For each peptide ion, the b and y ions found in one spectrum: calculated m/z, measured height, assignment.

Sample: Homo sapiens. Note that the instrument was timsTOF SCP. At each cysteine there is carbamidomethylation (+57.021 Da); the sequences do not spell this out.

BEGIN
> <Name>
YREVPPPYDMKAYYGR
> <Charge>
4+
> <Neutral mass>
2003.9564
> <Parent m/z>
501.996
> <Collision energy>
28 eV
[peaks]
232.140 = 66 y2+; 323.171 = 705 b5++; 395.204 = 338 y3+; 449.214 = 184 b3+
548.283 = 397 b4+; 558.267 = 382 y4+; 629.304 = 668 y5+; 632.295 = 588 y10++
680.821 = 521 y11++; 729.348 = 999 y12++; 757.399 = 162 y6+; 888.440 = 176 y7+
1003.467 = 272 y8+
END

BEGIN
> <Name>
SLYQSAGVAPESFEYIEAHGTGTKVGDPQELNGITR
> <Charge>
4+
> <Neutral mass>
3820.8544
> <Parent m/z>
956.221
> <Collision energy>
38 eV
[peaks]
514.280 = 932 y9++; 560.315 = 243 y5+; 579.277 = 729 b5+; 650.314 = 864 b6+
802.442 = 999 y7+; 806.404 = 742 b8+; 1142.580 = 270 y10+
END

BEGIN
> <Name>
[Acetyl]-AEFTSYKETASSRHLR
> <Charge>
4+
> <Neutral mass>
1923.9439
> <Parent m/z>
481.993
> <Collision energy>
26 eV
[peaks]
288.203 = 283 y2+; 390.166 = 264 b3+; 425.262 = 270 y3+; 464.260 = 622 y8++
528.781 = 999 y9++; 592.828 = 452 y10++; 674.360 = 647 y11++; 717.876 = 352 y12++
768.400 = 308 y13++
END

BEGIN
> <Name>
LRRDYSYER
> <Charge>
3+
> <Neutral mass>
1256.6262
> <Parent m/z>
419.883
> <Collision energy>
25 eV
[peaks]
304.162 = 298 y2+; 396.212 = 983 b6++; 467.225 = 234 y3+; 494.728 = 902 y7++
542.265 = 999 b8++; 554.257 = 580 y4+; 717.320 = 669 y5+
END

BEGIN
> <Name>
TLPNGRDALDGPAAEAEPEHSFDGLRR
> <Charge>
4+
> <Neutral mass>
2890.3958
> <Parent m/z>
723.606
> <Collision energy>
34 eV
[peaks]
382.214 = 999 y6++; 413.214 = 435 b8++; 483.256 = 526 b5+; 494.260 = 595 y8++
501.326 = 473 y4+; 527.270 = 320 b10++; 555.781 = 511 b11++; 607.307 = 900 y10++
616.353 = 236 y5+; 639.357 = 404 b6+; 671.829 = 297 y11++; 707.347 = 404 y12++
754.384 = 442 b7+; 771.868 = 534 y13++; 807.387 = 252 y14++; 842.906 = 587 y15++
850.453 = 420 y7+; 891.432 = 442 y16++; 919.943 = 252 y17++; 938.505 = 290 b9+
987.512 = 236 y8+; 1110.554 = 168 b11+; 1213.607 = 76 y10+
END

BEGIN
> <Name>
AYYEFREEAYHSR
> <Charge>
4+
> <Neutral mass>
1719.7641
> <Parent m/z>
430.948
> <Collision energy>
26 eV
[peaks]
262.151 = 682 y2+; 399.210 = 415 y3+; 562.273 = 415 y4+; 597.786 = 435 y9++
633.310 = 396 y5+; 662.307 = 999 y10++; 743.839 = 633 y11++; 1088.468 = 326 b8+
END

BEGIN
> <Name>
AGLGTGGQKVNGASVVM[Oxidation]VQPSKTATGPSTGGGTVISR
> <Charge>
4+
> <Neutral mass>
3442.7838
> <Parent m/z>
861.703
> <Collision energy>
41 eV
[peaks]
474.303 = 231 y4+; 516.278 = 889 y11++; 544.788 = 975 y12++; 575.351 = 463 y5+
599.812 = 999 b14++; 649.347 = 658 b15++; 689.394 = 646 y7+; 698.881 = 816 b16++
746.416 = 585 y8+; 770.416 = 560 b9+; 837.444 = 621 y18++; 847.463 = 134 y9+
934.488 = 292 b20++; 934.495 = 134 y10+; 983.527 = 292 b11+; 1024.526 = 755 y21++
1040.548 = 110 b12+; 1088.569 = 573 y12+
END

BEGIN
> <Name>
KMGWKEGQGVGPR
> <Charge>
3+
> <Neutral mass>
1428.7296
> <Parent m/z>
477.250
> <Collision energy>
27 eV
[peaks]
243.145 = 577 y5++; 272.172 = 192 y2+; 316.173 = 534 b5++; 329.193 = 391 y3+
428.262 = 316 y4+; 464.254 = 999 y9++; 485.283 = 825 y5+; 503.243 = 217 b4+
557.294 = 670 y10++; 585.804 = 484 y11++; 613.342 = 267 y6+; 651.325 = 453 y12++
670.363 = 254 y7+; 799.406 = 199 y8+; 817.403 = 248 b7+; 927.501 = 335 y9+
END

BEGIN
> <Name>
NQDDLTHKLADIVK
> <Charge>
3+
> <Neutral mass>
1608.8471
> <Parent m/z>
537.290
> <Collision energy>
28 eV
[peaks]
246.181 = 388 y2+; 359.265 = 271 y3+; 393.758 = 912 y7++; 462.287 = 999 y8++
473.163 = 407 b4+; 474.292 = 824 y4+; 512.811 = 524 y9++; 545.329 = 814 y5+
569.353 = 698 y10++; 626.867 = 97 y11++; 658.413 = 630 y6+; 684.380 = 533 y12++
748.409 = 630 y13++; 786.508 = 223 y7+; 923.567 = 669 y8+
END

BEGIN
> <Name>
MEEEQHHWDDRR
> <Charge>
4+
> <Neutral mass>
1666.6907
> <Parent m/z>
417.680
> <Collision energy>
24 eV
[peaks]
331.220 = 413 y2+; 374.180 = 999 y5++; 442.710 = 500 y6++; 446.247 = 500 y3+
511.239 = 519 y7++; 561.274 = 663 y4+; 639.790 = 557 y9++; 704.311 = 365 y10++
747.353 = 298 y5+
END